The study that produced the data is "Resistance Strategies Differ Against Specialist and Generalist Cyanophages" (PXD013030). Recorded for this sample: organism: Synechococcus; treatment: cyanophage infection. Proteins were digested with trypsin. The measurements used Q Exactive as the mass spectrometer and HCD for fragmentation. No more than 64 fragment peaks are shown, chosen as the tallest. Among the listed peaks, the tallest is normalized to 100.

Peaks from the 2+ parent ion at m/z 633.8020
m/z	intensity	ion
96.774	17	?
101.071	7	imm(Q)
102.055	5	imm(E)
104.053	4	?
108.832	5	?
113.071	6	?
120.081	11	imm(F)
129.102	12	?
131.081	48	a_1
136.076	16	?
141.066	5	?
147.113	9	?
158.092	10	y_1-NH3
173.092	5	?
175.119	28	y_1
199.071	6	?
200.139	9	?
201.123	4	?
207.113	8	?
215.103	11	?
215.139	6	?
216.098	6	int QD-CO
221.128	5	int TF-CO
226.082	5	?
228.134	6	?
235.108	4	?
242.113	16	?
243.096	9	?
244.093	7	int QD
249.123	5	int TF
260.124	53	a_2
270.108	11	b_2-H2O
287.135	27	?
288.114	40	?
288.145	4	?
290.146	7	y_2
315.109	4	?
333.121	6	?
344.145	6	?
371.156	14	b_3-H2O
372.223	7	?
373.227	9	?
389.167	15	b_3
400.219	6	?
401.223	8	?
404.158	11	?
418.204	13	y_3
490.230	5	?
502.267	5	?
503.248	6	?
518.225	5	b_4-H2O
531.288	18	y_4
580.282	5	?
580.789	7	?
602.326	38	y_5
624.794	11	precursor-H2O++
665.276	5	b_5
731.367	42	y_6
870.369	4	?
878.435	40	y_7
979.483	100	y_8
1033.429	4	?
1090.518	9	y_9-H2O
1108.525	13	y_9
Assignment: [+57.0215]-TETFEALQDR
Confidence in the match: 0.85
PTMs: carbamidomethylation on the N-terminus | Calculated mass: 1265.5888 Da | Cleavages seen: 9 of 9 | Residues whose order the peaks leave open: none